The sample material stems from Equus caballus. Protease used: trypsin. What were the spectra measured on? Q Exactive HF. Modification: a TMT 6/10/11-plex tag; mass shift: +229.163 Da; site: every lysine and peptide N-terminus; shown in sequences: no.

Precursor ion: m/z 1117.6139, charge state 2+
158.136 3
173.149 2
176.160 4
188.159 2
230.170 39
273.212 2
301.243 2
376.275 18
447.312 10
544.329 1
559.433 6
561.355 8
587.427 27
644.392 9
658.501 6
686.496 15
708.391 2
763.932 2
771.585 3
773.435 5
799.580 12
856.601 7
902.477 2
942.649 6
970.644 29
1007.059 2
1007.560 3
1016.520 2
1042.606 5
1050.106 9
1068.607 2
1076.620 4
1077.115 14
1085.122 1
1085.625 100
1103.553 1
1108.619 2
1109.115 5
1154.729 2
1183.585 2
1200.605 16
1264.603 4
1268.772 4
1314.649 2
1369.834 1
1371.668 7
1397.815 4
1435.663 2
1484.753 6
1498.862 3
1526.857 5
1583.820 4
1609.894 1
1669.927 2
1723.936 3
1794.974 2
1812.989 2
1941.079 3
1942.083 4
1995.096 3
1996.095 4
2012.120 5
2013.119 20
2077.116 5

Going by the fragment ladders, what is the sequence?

Precursor (2+) at m/z 1117.6139: neutral mass 2233.213 Da.

We read the y series from the C-terminus, starting from water plus a proton (19.018):
y1 376.275: +357.257 = K(+229.16)
y2 447.312: +71.037 = A
y3 561.355: +114.043 = N
y4 708.391: +147.036 = M(+15.99)
y? 1264.603: +556.212 = residues left unassigned
y? 1435.663: +171.060 = a mass that would fit G + N
Between the last y ion and the whole peptide (MH+): 798.56 = residues left unassigned

The b ladder begins at 1.007 (a proton) and is read from the N-terminus:
b1 587.427: +586.420 = K(+229.16) with the terminal +229.16
b2 686.496: +99.069 = V
b3 799.580: +113.084 = L/I
b4 856.601: +57.021 = G
b5 970.644: +114.043 = N
b7 1154.729: +184.085 = a mass that would fit P + S
b8 1268.772: +114.043 = N
b9 1397.815: +129.043 = E
b10 1526.857: +129.042 = E

From these steps alone: KVLGN{184.085}NEEM[+15.9949]NAK. L is written for L/I.

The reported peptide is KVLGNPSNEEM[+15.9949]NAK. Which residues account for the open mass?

PS weighs 184.085, for the gap of 184.085.
Calculated mass 2233.235 Da; observed 2233.213 Da.

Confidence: 0.99
Matched peaks: 230.170: whole tag, 376.275: y1, 447.312: y2, 544.329: y3-NH3, 559.433: a1, 561.355: y3, 587.427: b1, 644.392: y4-CH4SO, 658.501: a2, 686.496: b2, 708.391: y4, 763.932: b10++, 771.585: a3, 773.435: y5-CH4SO, 799.580: b3, 856.601: b4, 902.477: y6-CH4SO, 942.649: a5, 970.644: b5, 1016.520: y7-CH4SO, 1085.625: p-CH4SO++, 1103.553: y8-CH4SO, 1108.619: p-H2O++, 1109.115: p-NH3++, 1154.729: b7, 1200.605: y9-CH4SO, 1264.603: y9, 1268.772: b8, 1314.649: y10-CH4SO, 1371.668: y11-CH4SO, 1397.815: b9, 1435.663: y11, 1484.753: y12-CH4SO, 1498.862: a10, 1526.857: b10, 1583.820: y13-CH4SO, 1609.894: b11-CH4SO, 1723.936: b12-CH4SO, 1794.974: b13-CH4SO